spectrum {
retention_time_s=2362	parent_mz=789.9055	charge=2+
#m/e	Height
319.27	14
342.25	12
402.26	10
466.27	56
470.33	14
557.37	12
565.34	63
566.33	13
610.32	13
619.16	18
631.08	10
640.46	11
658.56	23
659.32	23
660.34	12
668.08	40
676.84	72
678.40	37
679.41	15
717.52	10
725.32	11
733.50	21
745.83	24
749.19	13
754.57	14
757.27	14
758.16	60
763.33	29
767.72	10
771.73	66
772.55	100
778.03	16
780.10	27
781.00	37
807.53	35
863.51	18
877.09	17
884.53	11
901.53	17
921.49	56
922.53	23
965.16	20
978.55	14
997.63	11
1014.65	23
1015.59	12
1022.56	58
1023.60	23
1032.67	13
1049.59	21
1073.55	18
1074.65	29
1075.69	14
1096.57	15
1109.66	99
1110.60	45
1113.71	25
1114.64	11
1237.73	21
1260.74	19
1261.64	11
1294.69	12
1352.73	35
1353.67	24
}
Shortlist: {"LLDQSTNEIVM(+15.99)TAK": "99%"}
Calculated monoisotopic mass: 1577.7971 Da | Precursor mass error: -0.4 ppm | Bonds covered: 11 of 13 | Precursor neutral mass: 1577.796 Da
Fragment matches: 319.27: y3 | 342.25: b3 | 466.27: y4 | 470.33: b4 | 557.37: b5 | 565.34: y5 | 566.33: y5 13C | 640.46: b6-H2O | 658.56: b6 | 676.84: y12^2+ | 678.40: y6 | 679.41: y6 13C | 733.50: y13^2+ | 772.55: b7 | 781.00: parent-H2O^2+ | 807.53: y7 | 884.53: b8-NH3 | 901.53: b8 | 921.49: y8 | 922.53: y8 13C | 997.63: b9-NH3 | 1014.65: b9 | 1015.59: b9 13C | 1022.56: y9 | 1023.60: y9 13C | 1096.57: b10-NH3 | 1109.66: y10 | 1110.60: y10 13C | 1113.71: b10 | 1114.64: b10 13C | 1237.73: y11 | 1260.74: b11 | 1261.64: b11 13C | 1352.73: y12 | 1353.67: y12 13C

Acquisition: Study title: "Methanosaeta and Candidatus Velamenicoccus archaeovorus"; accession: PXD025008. Digestion of the proteins employed trypsin. Data were collected with CID fragmentation on LTQ Orbitrap Velos. Fragment tolerance: 0.5 m/z.